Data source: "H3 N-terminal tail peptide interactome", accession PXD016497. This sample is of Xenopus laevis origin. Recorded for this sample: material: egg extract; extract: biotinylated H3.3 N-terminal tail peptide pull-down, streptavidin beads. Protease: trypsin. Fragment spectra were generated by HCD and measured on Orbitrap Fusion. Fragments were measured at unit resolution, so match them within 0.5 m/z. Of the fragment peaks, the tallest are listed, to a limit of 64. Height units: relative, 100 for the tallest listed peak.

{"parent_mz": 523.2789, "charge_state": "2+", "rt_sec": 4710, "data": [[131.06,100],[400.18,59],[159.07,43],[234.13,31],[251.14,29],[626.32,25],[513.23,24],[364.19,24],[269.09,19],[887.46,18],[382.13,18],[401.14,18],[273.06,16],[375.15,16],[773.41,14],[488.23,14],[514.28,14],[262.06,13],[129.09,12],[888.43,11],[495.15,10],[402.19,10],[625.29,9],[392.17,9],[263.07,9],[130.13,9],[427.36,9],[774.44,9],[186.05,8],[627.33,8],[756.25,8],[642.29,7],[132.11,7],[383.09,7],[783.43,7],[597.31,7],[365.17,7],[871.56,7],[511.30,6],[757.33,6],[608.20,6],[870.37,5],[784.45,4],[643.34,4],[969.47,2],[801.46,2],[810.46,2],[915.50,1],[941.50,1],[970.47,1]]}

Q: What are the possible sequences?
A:
  SANFLLHML [secure]

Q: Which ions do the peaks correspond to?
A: a2 = 131.06, y3 = 400.18, b2 = 159.07, y5 = 626.32, y4 = 513.23, y7 = 887.46, y3-H2O = 382.13, y3 iso1 = 401.14, b3 = 273.06, y6 = 773.41, y7 iso1 = 888.43, a4 or b7 2+ = 392.17, y2 = 263.07, y6 iso1 = 774.44, y5 iso1 = 627.33, y1 = 132.11, b7 = 783.43, y7-NH3 = 870.37, b7 iso1 = 784.45, y8-NH3 = 941.50

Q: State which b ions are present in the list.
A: b2, b3 and b7.